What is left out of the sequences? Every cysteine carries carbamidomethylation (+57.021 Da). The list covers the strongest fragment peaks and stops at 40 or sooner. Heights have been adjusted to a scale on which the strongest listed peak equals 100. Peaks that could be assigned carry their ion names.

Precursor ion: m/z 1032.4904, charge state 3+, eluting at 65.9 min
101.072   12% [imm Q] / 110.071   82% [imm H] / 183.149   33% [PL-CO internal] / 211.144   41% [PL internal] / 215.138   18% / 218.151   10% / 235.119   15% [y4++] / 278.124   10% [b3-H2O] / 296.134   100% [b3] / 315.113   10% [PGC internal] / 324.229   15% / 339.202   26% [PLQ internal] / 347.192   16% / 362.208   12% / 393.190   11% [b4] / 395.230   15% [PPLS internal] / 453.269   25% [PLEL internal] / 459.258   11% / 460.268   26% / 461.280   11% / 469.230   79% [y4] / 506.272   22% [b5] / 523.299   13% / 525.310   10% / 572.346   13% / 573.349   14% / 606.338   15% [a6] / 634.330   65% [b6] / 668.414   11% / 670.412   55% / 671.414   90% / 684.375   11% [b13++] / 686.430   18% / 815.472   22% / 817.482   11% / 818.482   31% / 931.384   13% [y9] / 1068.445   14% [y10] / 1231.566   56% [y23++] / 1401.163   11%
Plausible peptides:
1) TGHPLQPPLSPLELMEASEHGGCSTPGCK(+8), 90%
Molecular formula: C124[13C]6H207N35[15N]2O44S3; Monoisotopic mass: 3094.4402 Da; Mass error: +3.0 ppm; Explained intensity: 61%; Cleavages seen: 8 of 28; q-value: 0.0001; Organism: Homo sapiens; Observed mass: 3094.449 Da

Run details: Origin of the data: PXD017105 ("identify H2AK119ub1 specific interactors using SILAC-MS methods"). The sample was taken from Homo sapiens. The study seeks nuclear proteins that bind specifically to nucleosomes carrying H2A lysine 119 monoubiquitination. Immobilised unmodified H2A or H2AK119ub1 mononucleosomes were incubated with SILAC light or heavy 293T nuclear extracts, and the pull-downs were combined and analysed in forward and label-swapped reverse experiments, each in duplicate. Protease: trypsin. The instrument in this experiment was Q Exactive; ions were fragmented by HCD.